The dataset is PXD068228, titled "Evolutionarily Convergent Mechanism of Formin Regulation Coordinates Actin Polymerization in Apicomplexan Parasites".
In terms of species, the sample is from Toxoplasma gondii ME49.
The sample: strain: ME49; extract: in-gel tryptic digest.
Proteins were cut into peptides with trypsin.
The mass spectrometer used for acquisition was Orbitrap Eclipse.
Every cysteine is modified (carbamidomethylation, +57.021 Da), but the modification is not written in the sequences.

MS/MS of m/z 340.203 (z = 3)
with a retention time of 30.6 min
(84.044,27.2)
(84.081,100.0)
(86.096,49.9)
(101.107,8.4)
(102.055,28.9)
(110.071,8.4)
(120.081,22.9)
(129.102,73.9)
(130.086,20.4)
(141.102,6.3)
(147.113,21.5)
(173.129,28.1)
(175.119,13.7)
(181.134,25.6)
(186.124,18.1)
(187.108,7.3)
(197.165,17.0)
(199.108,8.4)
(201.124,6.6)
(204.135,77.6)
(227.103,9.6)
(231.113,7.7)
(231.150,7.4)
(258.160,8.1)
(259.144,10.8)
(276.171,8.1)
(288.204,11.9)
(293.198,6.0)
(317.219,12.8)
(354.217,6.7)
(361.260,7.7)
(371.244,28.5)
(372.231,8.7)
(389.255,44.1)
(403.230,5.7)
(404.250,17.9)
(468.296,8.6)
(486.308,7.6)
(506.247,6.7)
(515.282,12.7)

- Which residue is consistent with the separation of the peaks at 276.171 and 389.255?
  Here the gap is 113.084, a match for leucine or isoleucine (L/I) with its residue mass of 113.084.

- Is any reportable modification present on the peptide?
  No modifications to list.

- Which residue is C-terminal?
  K, lysine.

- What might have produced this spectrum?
  KFIPESIGK [99%]

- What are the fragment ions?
  imm(E-H2O) 84.044
imm(K-NH3) 84.081
imm(L/I) 86.096
a1+ 101.107
imm(E) 102.055
imm(F) 120.081
y1-H2O+ 129.102
y1-NH3+ 130.086
y1+ 147.113
SI-CO internal 173.129
b3-H2O++ 186.124
y2-NH3+ 187.108
PE-CO internal 199.108
SI internal 201.124
y2+ 204.135
PE internal 227.103
b2-H2O+ 258.160
b2-NH3+ 259.144
b2+ 276.171
y3+ 317.219
a3+ 361.260
b3-H2O+ 371.244
b3-NH3+ 372.231
b3+ 389.255
y4+ 404.250
b4-H2O+ 468.296
b4+ 486.308
y5-H2O+ 515.282